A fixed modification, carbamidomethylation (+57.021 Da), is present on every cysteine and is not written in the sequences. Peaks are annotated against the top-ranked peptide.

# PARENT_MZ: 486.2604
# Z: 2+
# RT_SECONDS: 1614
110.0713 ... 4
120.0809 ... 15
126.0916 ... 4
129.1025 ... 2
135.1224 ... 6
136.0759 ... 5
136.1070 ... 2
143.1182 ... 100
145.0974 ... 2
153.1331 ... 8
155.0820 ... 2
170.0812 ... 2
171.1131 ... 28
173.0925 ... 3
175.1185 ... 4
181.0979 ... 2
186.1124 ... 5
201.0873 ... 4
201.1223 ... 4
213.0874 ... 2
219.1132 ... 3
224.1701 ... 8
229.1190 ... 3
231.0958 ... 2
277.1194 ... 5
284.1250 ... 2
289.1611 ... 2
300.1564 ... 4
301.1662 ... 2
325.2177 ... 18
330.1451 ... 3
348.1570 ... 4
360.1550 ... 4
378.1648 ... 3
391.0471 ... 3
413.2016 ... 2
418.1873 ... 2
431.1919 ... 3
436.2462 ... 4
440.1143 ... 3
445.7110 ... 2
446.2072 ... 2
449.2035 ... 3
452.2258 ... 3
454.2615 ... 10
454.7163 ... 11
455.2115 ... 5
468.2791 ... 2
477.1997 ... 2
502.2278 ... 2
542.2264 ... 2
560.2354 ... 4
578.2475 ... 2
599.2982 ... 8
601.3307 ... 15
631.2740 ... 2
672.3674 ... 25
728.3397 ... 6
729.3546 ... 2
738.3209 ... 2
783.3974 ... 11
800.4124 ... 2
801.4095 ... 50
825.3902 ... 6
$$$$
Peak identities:
imm F: 120.08
y1-H2O+: 135.12
y1-NH3+: 136.11
a2+: 143.12
int TA-CO: 145.10
y1+: 153.13
int TA-H2O: 155.08
b2+: 171.11
int TA: 173.09
int EA: 201.09
int VE-CO: 201.12
int ET-H2O: 213.09
int AF: 219.11
y2+: 224.17
int VE: 229.12
int ET: 231.10
int FE: 277.12
b3+: 300.16
y5++: 301.17
y3+: 325.22
int EAF-H2O: 330.15
int EAF: 348.16
int FET-H2O: 360.16
int FET: 378.16
y4-H2O+: 436.25
int AFET: 449.20
y4+: 454.26
int EAFE: 477.20
y5+: 601.33
y6+: 672.37
y7-H2O+: 783.40
y7+: 801.41
Suggested sequence: AVEAFETAK[Label:13C(6)] (99%)
PTMs: a heavy SILAC label on K9; Chemical formula: C37[13C]6H68N10O15; Monoisotopic mass: 970.5067 Da; Precursor mass error: -0.5 ppm; Bonds covered: 7 of 8; Protein: Sorbitol dehydrogenase (Sord, Q64442); Position in protein: 331-339; Taxon: Mus musculus; Observed mass: 970.506 Da; Order taken from the database: A1-V2

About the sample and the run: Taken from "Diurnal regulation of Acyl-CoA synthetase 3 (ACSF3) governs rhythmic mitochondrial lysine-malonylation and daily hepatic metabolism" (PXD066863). Biological source: Mus musculus. The study asks how the mitochondrial enzyme ACSF3 drives daily rhythms of protein lysine malonylation and hepatic metabolism. Livers from control shRNA and Acsf3 knockdown mice were collected around the clock, spiked with a common heavy SILAC liver reference, and malonylated peptides were enriched and quantified. Sample conditions: material: liver; genotype: Acsf3 knockdown (sh-Acsf3); time: 21 hour; extract: anti-malonyl-lysine antibody enrichment; spike-in: heavy SILAC liver reference mix. Digestion: trypsin. Peptides were fragmented with HCD and the spectra were recorded on Orbitrap Exploris 480.